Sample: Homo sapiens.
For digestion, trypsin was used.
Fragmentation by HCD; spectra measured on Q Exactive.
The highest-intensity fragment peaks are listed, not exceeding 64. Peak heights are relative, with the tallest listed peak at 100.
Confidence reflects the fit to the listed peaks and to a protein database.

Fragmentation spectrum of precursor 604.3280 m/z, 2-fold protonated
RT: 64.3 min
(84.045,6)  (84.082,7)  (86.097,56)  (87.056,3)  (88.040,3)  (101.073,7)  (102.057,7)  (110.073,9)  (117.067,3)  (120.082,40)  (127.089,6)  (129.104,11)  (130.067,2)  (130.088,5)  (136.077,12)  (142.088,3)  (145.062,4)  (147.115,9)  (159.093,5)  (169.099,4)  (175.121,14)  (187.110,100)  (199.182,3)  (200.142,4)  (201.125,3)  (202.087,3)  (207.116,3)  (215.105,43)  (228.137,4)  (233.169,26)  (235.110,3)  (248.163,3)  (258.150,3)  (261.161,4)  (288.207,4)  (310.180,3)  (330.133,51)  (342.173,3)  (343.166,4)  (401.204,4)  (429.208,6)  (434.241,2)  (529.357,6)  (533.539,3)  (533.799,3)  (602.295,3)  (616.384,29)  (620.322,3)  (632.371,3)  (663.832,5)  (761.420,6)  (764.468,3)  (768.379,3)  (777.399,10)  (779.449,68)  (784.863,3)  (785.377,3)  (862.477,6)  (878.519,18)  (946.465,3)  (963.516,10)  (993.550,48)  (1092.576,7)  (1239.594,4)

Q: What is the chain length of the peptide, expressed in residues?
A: The peptide has 10 residues.

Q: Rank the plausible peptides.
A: DVDVYSQILR
Reliability: 0.99

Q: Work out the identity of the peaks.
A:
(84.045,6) [imm. Q-NH3]  (84.082,7) [?]  (86.097,56) [imm. L/I]  (87.056,3) [?]  (88.040,3) [a1]  (101.073,7) [imm. Q]  (102.057,7) [?]  (110.073,9) [?]  (117.067,3) [?]  (120.082,40) [?]  (127.089,6) [?]  (129.104,11) [?]  (130.067,2) [?]  (130.088,5) [?]  (136.077,12) [imm. Y]  (142.088,3) [?]  (145.062,4) [?]  (147.115,9) [?]  (159.093,5) [?]  (169.099,4) [?]  (175.121,14) [y1]  (187.110,100) [a2]  (199.182,3) [?]  (200.142,4) [?]  (201.125,3) [?]  (202.087,3) [?]  (207.116,3) [?]  (215.105,43) [b2]  (228.137,4) [?]  (233.169,26) [?]  (235.110,3) [?]  (248.163,3) [?]  (258.150,3) [?]  (261.161,4) [?]  (288.207,4) [y2]  (310.180,3) [?]  (330.133,51) [b3]  (342.173,3) [?]  (343.166,4) [?]  (401.204,4) [?]  (429.208,6) [?]  (434.241,2) [?]  (529.357,6) [y4]  (533.539,3) [?]  (533.799,3) [?]  (602.295,3) [?]  (616.384,29) [y5]  (620.322,3) [?]  (632.371,3) [?]  (663.832,5) [?]  (761.420,6) [?]  (764.468,3) [?]  (768.379,3) [?]  (777.399,10) [?]  (779.449,68) [y6]  (784.863,3) [?]  (785.377,3) [?]  (862.477,6) [?]  (878.519,18) [y7]  (946.465,3) [?]  (963.516,10) [?]  (993.550,48) [y8]  (1092.576,7) [?]  (1239.594,4) [?]

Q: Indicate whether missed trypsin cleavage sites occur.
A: It has none.